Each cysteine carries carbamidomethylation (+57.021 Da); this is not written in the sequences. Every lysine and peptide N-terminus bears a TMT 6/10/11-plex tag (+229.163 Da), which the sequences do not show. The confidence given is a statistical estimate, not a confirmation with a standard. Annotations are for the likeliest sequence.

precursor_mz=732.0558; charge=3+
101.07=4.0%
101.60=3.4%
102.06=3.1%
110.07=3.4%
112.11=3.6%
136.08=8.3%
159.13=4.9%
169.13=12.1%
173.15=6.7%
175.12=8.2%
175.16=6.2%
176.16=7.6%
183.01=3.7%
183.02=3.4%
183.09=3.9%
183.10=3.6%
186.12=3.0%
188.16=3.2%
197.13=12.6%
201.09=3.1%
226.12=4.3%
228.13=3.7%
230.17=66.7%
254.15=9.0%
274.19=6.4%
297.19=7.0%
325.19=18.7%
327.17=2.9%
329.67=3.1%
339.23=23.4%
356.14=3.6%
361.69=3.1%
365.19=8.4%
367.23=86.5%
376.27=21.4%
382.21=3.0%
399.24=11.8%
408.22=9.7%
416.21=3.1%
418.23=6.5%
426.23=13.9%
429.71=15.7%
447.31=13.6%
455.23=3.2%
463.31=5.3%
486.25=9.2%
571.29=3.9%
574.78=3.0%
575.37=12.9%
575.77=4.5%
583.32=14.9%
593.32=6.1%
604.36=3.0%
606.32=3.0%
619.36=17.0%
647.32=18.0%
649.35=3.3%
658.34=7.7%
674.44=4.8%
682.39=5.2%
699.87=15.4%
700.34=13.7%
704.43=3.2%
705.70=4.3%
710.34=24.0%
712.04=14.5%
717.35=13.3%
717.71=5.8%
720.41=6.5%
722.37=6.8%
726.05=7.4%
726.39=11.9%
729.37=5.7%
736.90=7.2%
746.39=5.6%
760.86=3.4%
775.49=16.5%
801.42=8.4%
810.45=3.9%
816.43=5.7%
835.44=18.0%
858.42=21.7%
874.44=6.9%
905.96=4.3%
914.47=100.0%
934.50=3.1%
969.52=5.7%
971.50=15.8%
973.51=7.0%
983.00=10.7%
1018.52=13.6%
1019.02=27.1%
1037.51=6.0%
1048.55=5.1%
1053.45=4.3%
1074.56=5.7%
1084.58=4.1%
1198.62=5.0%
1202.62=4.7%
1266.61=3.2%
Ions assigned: 376.27 is y1 +K | 447.31 is y2 +A | 575.37 is y3 +Q | 674.44 is y4 +V | 775.49 is y5 +T | 969.52 is y7 +GD[+21.9819] | 736.90 is y11(2+) | 801.42 is y12(2+) +E | 914.47 is y14(2+) +PE | 367.23 is b1 +H | 593.32 is b3 +PE | 722.37 is b4 +E | 361.69 is b4(2+) | 418.23 is b5(2+) +I | 710.34 is b10(2+) | 760.86 is b11(2+) +T | 905.96 is y14-17(2+) | 339.23 is a1 | 726.05 is precursor-18(3+) | 726.39 is precursor-17(3+) | 356.14 is internal PEE | 101.07 is imm Q | 102.06 is imm E | 110.07 is imm H | 136.08 is imm Y | 230.17 is cleaved tag
Best hit: HPEEIYQVGDTVQAK and a sodium ion in place of a proton (+21.982 Da), position not fixed by the fragments, strong, 90%
Protein's organism: Oceanidesulfovibrio marinus
Measured neutral mass: 2193.146 Da

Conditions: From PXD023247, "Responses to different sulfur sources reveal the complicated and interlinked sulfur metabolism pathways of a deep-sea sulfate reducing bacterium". Species: Oceanidesulfovibrio marinus. Recorded for this sample: run type: fraction series; strain: CS1; material: cells. Digestion protease: trypsin. The instrument was Q Exactive Plus, and the fragmentation method was HCD.